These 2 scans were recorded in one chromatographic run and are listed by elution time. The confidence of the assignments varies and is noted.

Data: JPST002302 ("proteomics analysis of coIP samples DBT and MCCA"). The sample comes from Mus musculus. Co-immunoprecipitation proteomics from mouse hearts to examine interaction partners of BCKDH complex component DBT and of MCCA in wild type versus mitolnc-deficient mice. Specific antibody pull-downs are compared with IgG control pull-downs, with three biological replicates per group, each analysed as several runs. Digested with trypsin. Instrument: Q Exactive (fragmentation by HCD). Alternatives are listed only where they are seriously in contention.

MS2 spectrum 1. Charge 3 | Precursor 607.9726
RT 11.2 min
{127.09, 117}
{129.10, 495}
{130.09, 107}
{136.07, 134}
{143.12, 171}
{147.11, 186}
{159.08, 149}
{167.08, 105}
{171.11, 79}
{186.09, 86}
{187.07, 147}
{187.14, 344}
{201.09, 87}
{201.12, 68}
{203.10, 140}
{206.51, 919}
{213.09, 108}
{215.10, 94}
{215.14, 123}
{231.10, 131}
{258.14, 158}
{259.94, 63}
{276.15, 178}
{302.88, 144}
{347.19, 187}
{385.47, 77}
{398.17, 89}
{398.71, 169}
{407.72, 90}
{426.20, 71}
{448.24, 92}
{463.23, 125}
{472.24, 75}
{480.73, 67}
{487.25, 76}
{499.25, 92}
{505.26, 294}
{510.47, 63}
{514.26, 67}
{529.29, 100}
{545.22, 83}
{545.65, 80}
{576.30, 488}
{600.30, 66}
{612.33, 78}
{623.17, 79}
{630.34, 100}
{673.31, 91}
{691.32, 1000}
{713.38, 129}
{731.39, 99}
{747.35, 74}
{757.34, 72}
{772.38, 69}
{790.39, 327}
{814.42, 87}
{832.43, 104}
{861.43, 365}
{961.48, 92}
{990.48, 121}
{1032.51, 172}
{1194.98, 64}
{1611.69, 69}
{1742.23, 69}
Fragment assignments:
| m/z | ion |
|---|---|
| 147.11 | y1+ |
| 276.15 | y2+ |
| 347.19 | y3+ |
| 448.24 | y4+ |
| 505.26 | y5+ |
| 576.30 | y6+ |
| 691.32 | y7+ |
| 790.39 | y8+ |
| 861.43 | y9+ |
| 990.48 | y10+ |
| 215.14 | b2+ |
| 529.29 | b5+ |
| 630.34 | b6+ |
| 731.39 | b7+ |
| 832.43 | b8+ |
| 961.48 | b9+ |
| 1032.51 | b10+ |
| 129.10 | y1-H2O+ |
| 130.09 | y1-NH3+ |
| 258.14 | y2-H2O+ |
| 487.25 | y5-H2O+ |
| 673.31 | y7-H2O+ |
| 772.38 | y8-H2O+ |
| 612.33 | b6-H2O+ |
| 713.38 | b7-H2O+ |
| 814.42 | b8-H2O+ |
| 407.72 | b8-H2O++ |
| 472.24 | b9-H2O++ |
| 187.14 | a2+ |
| 143.12 | int. AV-CO |
| 159.08 | int. GT |
| 171.11 | int. AV |
| 187.07 | int. GE |
| 201.09 | int. EA |
| 203.10 | int. TT |
| 213.09 | int. ET-H2O |
| 215.10 | int. VD |
| 231.10 | int. ET |
Sequence: TLKGETTTEAVDAGTAEK, 75%

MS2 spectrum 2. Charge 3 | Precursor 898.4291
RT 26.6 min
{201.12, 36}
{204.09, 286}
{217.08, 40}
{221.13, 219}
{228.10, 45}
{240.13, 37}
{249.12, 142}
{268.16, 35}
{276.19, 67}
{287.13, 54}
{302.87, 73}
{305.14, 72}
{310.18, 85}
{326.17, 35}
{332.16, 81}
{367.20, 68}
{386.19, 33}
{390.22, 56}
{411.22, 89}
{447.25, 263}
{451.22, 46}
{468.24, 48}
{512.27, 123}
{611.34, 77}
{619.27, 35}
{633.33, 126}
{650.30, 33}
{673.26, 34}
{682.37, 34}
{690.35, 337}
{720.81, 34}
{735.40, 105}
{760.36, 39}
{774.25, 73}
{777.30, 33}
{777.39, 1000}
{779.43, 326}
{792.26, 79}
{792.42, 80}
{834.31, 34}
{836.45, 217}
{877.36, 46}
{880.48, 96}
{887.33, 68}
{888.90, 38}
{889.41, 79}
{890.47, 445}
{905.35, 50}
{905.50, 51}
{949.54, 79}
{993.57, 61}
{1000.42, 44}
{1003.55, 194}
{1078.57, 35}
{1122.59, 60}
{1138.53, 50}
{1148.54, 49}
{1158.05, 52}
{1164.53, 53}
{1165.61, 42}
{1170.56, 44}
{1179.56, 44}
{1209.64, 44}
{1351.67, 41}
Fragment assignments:
| m/z | ion |
|---|---|
| 310.18 | y2+ |
| 411.22 | y3+ |
| 512.27 | y4+ |
| 611.34 | y5+ |
| 682.37 | y6+ |
| 779.43 | y7+ |
| 390.22 | y7++ |
| 880.48 | y8+ |
| 993.57 | y9+ |
| 1122.59 | y10+ |
| 1209.64 | y11+ |
| 249.12 | b2+ |
| 332.16 | b3-H2O+ |
| 221.13 | a2+ |
| 268.16 | int. PAV |
| 326.17 | int. PEV |
Sequence: TFTVTEKPEVIDASELTPAVTTYK with an iron(III) ion in place of three protons (+52.911 Da) (unlocalised), 40%